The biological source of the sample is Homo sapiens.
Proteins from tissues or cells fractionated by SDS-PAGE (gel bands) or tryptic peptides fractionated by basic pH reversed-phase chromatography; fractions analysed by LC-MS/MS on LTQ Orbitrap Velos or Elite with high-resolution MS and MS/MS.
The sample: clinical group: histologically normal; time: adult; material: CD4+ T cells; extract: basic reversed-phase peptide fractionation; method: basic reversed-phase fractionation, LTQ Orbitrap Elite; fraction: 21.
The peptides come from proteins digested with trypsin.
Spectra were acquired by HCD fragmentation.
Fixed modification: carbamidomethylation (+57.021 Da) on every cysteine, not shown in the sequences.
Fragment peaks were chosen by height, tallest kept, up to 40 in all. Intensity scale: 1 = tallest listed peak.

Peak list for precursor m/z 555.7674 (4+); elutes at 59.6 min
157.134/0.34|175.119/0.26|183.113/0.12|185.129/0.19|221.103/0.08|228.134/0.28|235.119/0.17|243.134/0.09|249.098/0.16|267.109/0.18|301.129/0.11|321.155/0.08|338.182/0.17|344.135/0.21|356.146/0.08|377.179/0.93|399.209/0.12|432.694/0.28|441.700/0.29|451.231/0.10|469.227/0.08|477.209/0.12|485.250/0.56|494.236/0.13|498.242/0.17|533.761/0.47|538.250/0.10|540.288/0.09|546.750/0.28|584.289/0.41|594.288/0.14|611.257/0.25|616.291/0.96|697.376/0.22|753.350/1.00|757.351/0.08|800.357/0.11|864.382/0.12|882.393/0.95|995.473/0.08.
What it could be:
- [Carbamyl]-YHIDLDPHFNDILGQHSR	highly likely, 90%
Modified residues: carbamylation on the N-terminus; Molecular formula: C98H142N30O30; Theoretical neutral mass: 2219.0508 Da; Precursor error: -4.6 ppm; Share of listed intensity explained: 24%; Precursor neutral mass: 2219.040 Da
Ion assignments:
175.119 y1
344.135 b2
399.209 y3
584.289 y5
611.257 PHFND internal
697.376 y6
753.350 b12-H2O^2
800.357 b6